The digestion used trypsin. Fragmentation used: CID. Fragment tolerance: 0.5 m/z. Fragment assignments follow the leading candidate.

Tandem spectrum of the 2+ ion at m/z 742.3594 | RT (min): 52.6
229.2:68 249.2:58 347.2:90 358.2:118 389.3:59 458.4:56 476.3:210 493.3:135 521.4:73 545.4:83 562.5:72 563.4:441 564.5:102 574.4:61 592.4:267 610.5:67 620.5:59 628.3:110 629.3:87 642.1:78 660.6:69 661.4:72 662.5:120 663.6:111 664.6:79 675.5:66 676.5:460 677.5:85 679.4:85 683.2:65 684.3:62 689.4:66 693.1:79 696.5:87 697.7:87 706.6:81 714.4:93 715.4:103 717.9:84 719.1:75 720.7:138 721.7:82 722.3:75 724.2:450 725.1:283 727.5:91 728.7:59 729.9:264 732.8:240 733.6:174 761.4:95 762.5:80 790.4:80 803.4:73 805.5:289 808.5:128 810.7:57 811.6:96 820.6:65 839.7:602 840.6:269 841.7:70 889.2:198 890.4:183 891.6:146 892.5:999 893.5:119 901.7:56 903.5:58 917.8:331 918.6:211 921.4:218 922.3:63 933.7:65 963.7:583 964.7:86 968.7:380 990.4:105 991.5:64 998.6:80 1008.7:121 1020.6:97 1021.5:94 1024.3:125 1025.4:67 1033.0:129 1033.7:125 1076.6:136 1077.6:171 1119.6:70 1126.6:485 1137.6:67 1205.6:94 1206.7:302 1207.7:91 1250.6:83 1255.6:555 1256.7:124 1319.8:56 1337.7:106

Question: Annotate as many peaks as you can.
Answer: y(8) 892.5, y(9) 963.7, y(11) 1255.6, y(10) 1126.6, y(6) 676.5, y(5) 563.4, y(7) 805.5, b(5) 592.4, b(8) 921.4, y(4) 476.3, a(4) 493.3, b(7) 808.5, y(11) M+1 1256.7, b(9) 1008.7, y(8) M+1 893.5, b(3) 358.2, y(11)(2+) 628.3, b(12) 1337.7, b(9)-18 990.4, y(5) M+1 564.5, y(3) 347.2, y(9) M+1 964.7, y(6) M+1 677.5, b(6) 679.4, b(11) 1250.6, b(7)-18 790.4, y(12)(2+) 693.1, b(4) 521.4, b(6)-18 661.4, b(10)-18 1119.6, b(2) 229.2, b(10) 1137.6, b(9)-18 M+1 991.5, b(8) M+1 922.3, b(5)-18 574.4, b(8)-18 903.5, y(4)-18 458.4, b(12)-18 1319.8

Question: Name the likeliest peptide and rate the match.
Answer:
* VEEYASELSELSK [secure]